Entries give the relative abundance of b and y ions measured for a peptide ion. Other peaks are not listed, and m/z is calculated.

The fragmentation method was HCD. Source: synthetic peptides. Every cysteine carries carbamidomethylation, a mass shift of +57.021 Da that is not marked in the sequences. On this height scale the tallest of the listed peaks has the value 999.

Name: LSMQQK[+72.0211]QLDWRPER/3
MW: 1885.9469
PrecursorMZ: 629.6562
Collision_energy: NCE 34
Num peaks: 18
175.119 399 y1
201.123 364 b2
332.164 40 b3
372.201 999 y5++
401.214 264 y3
429.714 101 y6++
486.257 58 y7++
550.286 265 y8++
588.281 55 b5
650.344 517 y9++
714.373 566 y10++
743.395 627 y5
778.402 525 y11++
788.397 26 b6
843.923 539 y12++
858.422 30 y6
887.439 680 y13++
971.506 31 y7

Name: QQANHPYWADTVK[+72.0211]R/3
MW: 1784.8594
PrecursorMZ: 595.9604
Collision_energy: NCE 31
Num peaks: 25
175.119 597 y1
237.655 5 y3++
257.124 80 b2
288.179 90 y4++
375.235 362 y2
381.211 148 y6++
420.193 30 b7++
442.204 8 b4
474.251 67 y7++
474.303 478 y3
513.233 12 b8++
575.351 594 y4
579.263 305 b5
604.309 340 y9++
672.838 27 y10++
690.378 917 y5
729.860 30 y11++
761.415 999 y6
765.378 10 y12++
829.408 26 y13++
839.379 30 b7
947.495 801 y7
1110.558 76 y8
1207.611 235 y9
1312.571 8 b11

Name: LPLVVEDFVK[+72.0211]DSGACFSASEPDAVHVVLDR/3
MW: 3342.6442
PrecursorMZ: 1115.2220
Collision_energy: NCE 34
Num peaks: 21
175.119 554 y1
211.144 516 b2
290.146 93 y2
324.228 281 b3
369.716 71 y6++
403.230 166 y3
423.297 213 b4
502.298 349 y4
522.365 64 b5
560.809 136 y10++
601.367 167 y5
738.426 304 y6
766.435 104 b7
908.531 189 y8
913.503 121 b8
1012.571 164 b9
1120.611 999 y10
1249.654 144 y11
1336.686 367 y12
1407.723 211 y13
1494.755 257 y14

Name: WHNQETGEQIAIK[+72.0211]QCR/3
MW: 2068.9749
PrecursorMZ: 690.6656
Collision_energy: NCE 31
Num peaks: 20
175.119 606 y1
324.146 383 b2
348.148 112 b5++
398.672 19 b6++
427.183 288 b7++
438.188 125 b3
491.704 719 b8++
555.734 551 b9++
566.247 197 b4
612.276 237 b10++
637.830 20 y10++
695.290 395 b5
704.336 34 b12++
796.337 429 b6
853.359 267 b7
982.401 713 b8
1110.460 999 b9
1223.544 87 b10
1294.581 218 b11
1407.665 43 b12

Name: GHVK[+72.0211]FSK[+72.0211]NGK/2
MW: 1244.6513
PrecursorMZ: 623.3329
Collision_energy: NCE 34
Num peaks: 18
147.113 52 y1
195.088 999 b2
204.134 121 y2
294.156 329 b3
318.177 148 y3
494.272 158 b4
518.293 64 y4
550.280 11 b9++
594.822 76 y9++
605.325 175 y5
641.341 74 b5
728.373 35 b6
752.394 246 y6
928.489 36 b7
952.510 367 y7
1042.532 26 b8
1051.578 359 y8
1099.553 18 b9

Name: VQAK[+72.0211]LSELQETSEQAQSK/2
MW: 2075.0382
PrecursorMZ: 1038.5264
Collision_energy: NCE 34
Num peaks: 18
228.134 999 b2
234.145 227 y2
299.171 629 b3
362.203 144 y3
433.241 404 y4
499.287 462 b4
561.299 354 y5
612.372 163 b5
690.342 156 y6
777.374 468 y7
878.421 489 y8
1007.464 406 y9
1135.523 333 y10
1248.607 484 y11
1377.649 325 y12
1464.681 814 y13
1577.765 412 y14
1848.919 163 y16

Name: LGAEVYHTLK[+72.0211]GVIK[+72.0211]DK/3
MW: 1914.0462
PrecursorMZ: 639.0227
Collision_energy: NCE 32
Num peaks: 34
147.113 395 y1
171.113 887 b2
242.150 192 b3
262.140 350 y2
366.219 5 y6++
371.193 117 b4
385.695 5 b7++
436.219 57 b8++
462.256 419 y3
466.277 54 y7++
470.261 54 b5
575.340 379 y4
633.324 15 b6
641.872 272 y10++
674.408 40 y5
723.404 171 y11++
731.430 537 y6
770.383 7 b7
772.938 184 y12++
837.459 234 y13++
871.431 115 b8
872.978 266 y14++
901.488 999 y15++
931.546 247 y7
984.515 41 b9
1044.630 153 y8
1145.678 279 y9
1184.631 14 b10
1241.652 3 b11
1282.737 103 y10
1340.721 87 b12
1445.800 71 y11
1453.805 10 b13
1544.868 14 y12

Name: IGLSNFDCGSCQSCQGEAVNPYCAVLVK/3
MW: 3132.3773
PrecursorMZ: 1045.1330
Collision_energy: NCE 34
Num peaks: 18
147.113 607 y1
171.113 227 b2
246.181 285 y2
284.197 139 b3
359.265 396 y3
371.229 200 b4
458.334 324 y4
475.262 278 y8++
529.371 356 y5
632.340 283 b6
689.401 402 y6
747.367 274 b7
852.465 157 y7
949.518 999 y8
1063.560 727 y9
1162.629 238 y10
1233.666 190 y11
1419.730 164 y13